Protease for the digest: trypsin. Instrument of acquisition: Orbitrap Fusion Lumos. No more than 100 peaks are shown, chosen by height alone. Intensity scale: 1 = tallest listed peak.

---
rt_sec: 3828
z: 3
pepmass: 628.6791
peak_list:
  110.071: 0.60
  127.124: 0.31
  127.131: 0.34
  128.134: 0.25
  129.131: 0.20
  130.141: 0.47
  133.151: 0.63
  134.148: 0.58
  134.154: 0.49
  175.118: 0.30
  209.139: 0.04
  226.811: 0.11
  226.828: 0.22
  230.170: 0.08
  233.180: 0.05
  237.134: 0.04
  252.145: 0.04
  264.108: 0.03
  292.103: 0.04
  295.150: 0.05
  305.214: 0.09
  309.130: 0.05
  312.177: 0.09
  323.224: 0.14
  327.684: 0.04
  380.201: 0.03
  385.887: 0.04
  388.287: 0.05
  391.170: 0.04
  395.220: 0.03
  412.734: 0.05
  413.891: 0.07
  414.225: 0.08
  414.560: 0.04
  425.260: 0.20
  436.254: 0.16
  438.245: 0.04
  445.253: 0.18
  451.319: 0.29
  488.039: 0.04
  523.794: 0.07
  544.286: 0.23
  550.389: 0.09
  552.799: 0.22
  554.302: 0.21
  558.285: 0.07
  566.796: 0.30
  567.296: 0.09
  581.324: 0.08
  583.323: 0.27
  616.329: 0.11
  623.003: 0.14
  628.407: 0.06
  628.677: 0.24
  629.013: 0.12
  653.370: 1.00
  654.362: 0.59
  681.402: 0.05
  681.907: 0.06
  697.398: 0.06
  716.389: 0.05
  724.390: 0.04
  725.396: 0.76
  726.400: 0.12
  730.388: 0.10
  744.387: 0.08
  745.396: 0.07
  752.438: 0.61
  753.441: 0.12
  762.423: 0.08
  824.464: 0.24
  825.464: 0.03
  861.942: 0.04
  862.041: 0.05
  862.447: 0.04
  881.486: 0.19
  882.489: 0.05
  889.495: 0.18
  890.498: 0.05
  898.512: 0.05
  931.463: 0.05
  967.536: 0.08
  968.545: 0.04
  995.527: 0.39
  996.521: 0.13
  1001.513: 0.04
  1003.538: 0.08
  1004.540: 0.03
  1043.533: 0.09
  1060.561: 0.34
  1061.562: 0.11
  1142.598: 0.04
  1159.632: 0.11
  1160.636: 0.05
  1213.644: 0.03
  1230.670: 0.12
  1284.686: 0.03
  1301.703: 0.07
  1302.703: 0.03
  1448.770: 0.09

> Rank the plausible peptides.
(+304.21)-MFAAVGNHVVELHR
Estimated confidence: 0.99

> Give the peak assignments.
immonium H 110.071, reporter ion 127.124, reporter ion 127.131, reporter ion 128.134, reporter ion 129.131, reporter ion 130.141, reporter ion 133.151, reporter ion 134.148, reporter ion 134.154, y1 175.118, int. HV-CO 209.139, int. HV 237.134, y2-NH3 295.150, whole tag 305.214, int. GNH 309.130, y2 312.177, y3 425.260, b1 436.254, y7^2 445.253, y4 554.302, b8-NH3^2 558.285, b8^2 566.796, b8^2 M+1 567.296, b2 583.323, b9^2 616.329, parent-NH3^3 623.003, parent^3 628.677, parent^3 M+1 629.013, y5 653.370, b3 654.362, a4 697.398, b4 725.396, b4 M+1 726.400, b11^2 730.388, y6 752.438, y6 M+1 753.441, b5 824.464, b5 M+1 825.464, b6 881.486, b6 M+1 882.489, y7 889.495, y7 M+1 890.498, a7 967.536, a7 M+1 968.545, b7 995.527, y8 1003.538, y8 M+1 1004.540, y9-NH3 1043.533, y9 1060.561, y9 M+1 1061.562, y10-NH3 1142.598, y10 1159.632, y10 M+1 1160.636, b9-H2O 1213.644, y11 1230.670, y12-NH3 1284.686, y12 1301.703, y12 M+1 1302.703, y13 1448.770

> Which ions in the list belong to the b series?
b1, b2, b3, b4, b5, b6, b7, b8, b9 and b11.

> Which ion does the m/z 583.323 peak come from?
For m/z 583.323, the assignment is b2: the first 2 residues (MF), charge 1+.

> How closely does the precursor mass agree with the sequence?
The calculated value is m/z 628.6793, and the resulting error is -0.3 ppm.

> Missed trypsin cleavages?
There are none.